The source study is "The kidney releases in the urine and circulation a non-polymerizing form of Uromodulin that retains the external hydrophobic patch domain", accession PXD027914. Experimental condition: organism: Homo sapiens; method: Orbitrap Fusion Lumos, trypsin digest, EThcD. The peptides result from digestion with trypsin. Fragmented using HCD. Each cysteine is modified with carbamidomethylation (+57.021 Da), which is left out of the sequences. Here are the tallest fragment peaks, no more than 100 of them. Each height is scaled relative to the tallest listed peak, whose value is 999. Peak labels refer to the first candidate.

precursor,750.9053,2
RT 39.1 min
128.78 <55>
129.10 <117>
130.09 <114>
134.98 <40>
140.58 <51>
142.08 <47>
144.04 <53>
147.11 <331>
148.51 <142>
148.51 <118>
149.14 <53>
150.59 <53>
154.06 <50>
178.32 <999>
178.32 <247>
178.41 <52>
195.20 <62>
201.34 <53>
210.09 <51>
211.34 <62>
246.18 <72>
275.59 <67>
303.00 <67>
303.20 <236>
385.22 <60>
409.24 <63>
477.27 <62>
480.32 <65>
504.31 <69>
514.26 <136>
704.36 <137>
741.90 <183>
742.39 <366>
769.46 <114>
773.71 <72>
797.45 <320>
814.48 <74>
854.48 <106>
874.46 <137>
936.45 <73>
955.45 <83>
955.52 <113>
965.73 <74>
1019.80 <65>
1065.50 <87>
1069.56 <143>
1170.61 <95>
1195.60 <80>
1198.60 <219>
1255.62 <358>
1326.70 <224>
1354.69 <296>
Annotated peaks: y(1) +K 147.11; y(2) +V 246.18; y(3) +G 303.20; y(7) 704.36; y(9) +GI 874.46; b(3) +RVE 385.22; b(4) +E 514.26; b(7) +LGI 797.45; b(8) +G 854.48; b(9) +T 955.52; b(10) +N 1069.56; b(11) +E 1198.60; b(12) +G 1255.62; b(13) +V 1354.69; y(1)-H2O 129.10; y(1)-NH3 130.09; y(13)-H2O 1326.70; a(7) 769.46; a(11) 1170.61; p-H2O^2+ 741.90; p-NH3^2+ 742.39
Candidates, best first:
1. RVEELGIGTNEGVK (confident, 99%)
Elemental formula: C63H109N19O23; Theoretical neutral mass: 1499.7944 Da; Error: +1.1 ppm; Share of listed intensity explained: 55%; Cleavages seen: 10 of 13; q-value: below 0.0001; Measured neutral mass: 1499.796 Da; Stretches of unproven order: R1-E3, G6-I7